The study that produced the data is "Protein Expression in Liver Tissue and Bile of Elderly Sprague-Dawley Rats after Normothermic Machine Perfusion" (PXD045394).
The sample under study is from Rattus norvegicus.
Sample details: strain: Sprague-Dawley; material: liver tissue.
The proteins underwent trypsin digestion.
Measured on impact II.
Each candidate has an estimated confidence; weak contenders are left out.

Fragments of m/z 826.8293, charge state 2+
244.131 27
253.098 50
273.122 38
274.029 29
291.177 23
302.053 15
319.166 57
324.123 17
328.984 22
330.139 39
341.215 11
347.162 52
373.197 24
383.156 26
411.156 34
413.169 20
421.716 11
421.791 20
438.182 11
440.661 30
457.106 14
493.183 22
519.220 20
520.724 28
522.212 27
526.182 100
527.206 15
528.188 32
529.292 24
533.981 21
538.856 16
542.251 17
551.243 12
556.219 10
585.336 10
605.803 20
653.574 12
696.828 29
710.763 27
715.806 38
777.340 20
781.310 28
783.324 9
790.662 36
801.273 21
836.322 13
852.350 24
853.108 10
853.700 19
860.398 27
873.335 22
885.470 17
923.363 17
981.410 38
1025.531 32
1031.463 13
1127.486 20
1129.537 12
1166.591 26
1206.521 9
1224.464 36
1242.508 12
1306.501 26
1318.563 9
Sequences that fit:
1. SGEHDFGAAFDGDGDR - probable, 90%
Molecular formula: C68H93N21O28
Monoisotopic mass: 1651.6499 Da
Cleavages seen: 7 of 15
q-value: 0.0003
Protein: Phosphoglucomutase-1 (Pgm1, P38652)
Order not fixed by the main ion series: G2-H4, F6-A8, F10-D11, G12-D13, G14-R16
Assigned peaks: 273.122 [y2-NH3]; 330.139 [y3-NH3]; 347.162 [y3]; 411.156 [b4]; 519.220 [y5]; 526.182 [b5]; 781.310 [y7]; 783.324 [y15(2+)]; 852.350 [y8]; 1127.486 [y11]; 1242.508 [y12]; 1306.501 [b13]